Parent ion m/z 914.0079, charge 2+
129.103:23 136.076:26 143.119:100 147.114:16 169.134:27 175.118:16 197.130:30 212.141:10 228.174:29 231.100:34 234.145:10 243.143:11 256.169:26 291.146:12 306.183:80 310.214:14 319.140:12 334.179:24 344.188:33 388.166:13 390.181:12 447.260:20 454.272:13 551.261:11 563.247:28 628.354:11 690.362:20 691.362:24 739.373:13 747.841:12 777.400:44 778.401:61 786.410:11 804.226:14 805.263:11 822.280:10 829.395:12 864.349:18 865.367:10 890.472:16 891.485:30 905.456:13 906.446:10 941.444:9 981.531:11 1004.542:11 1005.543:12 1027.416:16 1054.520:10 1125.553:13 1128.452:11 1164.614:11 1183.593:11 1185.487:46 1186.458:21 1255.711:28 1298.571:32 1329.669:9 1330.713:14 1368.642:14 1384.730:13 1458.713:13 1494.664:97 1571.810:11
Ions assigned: y1 +K (147.114); y3 +H(+57.02)L (454.272); y10 (1255.711); y10²⁺ (628.354); y11 +E (1384.730); b2 +TE (231.100); b3 +L (344.188); y1-H2O (129.103); Imm-Y (136.076)
Assignment: TELVEPTEYLVVH(+57.02)LK
Confidence: 0.40
Observed mass: 1826.001 Da

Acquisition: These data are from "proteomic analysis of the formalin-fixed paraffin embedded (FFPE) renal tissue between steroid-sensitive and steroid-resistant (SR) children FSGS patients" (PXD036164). The sample comes from Homo sapiens. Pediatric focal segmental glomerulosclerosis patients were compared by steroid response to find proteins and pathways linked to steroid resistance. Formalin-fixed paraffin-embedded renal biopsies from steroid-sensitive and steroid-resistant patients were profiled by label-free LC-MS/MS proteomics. Sample conditions: material: kidney biopsy, formalin-fixed paraffin-embedded; clinical group: focal segmental glomerulosclerosis (children). Protein digestion was performed with trypsin. Acquisition details: instrument Q Exactive HF, fragmentation HCD.